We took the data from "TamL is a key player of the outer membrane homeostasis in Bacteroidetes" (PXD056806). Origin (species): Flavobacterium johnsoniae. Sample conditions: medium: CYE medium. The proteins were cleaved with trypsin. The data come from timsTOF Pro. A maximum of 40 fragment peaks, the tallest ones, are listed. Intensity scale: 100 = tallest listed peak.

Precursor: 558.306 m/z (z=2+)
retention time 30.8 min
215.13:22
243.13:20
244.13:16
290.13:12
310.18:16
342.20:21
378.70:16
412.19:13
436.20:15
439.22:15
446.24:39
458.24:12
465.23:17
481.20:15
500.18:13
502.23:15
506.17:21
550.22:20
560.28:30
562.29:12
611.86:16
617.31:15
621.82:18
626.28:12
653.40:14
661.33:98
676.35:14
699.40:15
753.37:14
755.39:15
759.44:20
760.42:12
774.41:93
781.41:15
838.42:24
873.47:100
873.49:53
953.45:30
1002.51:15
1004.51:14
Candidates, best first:
1) IEVITNPSSR - 99%
Mods: none; Elemental formula: C47H82N14O17; Theoretical neutral mass: 1114.5982 Da; Share of listed intensity explained: 45%; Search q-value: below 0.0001; Protein's organism: Flavobacterium johnsoniae; Measured neutral mass: 1114.597 Da
Explained peaks: 243.13 -> b(2), 342.20 -> b(3), 378.70 -> y(7)-H2O(2+), 446.24 -> y(4), 560.28 -> y(5), 661.33 -> y(6), 774.41 -> y(7), 873.47 -> y(8), 1002.51 -> y(9)